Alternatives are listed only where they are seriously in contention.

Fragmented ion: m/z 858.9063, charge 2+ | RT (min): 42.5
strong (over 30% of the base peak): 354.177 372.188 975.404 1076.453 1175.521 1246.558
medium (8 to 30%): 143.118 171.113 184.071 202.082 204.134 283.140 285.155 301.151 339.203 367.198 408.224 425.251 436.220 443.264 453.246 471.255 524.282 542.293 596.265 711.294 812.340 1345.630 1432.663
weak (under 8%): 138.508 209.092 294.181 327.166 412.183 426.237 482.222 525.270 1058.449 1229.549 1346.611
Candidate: GINSVAVTYTN(+0.98)NDYGK
Estimated confidence: probable, 95%
Not ruled out: GINSVAVTYTNN(+0.98)DYGK (unlikely, 5%)
The site of the modification is ambiguous.
Elemental formula: C74H113N19O28
Monoisotopic mass: 1715.8002 Da
Mass error: -1.3 ppm
Intensity explained: 87%
Backbone bonds with an ion: 13 of 15
From protein: Amino acid/amide ABC transporter substrate-binding protein, HAAT family (Pden_3932, A1B904)
Location: 161-176
Precursor neutral mass: 1715.798 Da
Order not fixed by the main ion series: G1-I2, G15-K16
Labelled peaks (first sequence): y2 (204.13), y3 (367.20), y4 (482.22), y5 (596.27), y6 (711.29), y7 (812.34), y8 (975.40), y9 (1076.45), y10 (1175.52), y11 (1246.56), y12 (1345.63), y13 (1432.66), b2 (171.11), b3 (285.16), b4 (372.19), b5 (471.26), b6 (542.29), y9-18 (1058.45), b4-18 (354.18), b5-18 (453.25), b6-18 (524.28), b6-17 (525.27), a2 (143.12), a5 (443.26), int NS-18 (184.07), int NS (202.08), int NSV-18 (283.14), int NSV (301.15)

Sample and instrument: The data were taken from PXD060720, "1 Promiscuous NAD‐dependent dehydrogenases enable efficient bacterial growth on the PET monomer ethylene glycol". Sample origin: Paracoccus denitrificans SD1. Sample details: material: cells. Cleavage enzyme: trypsin. MS2 spectra: HCD, acquired on Orbitrap Exploris 480.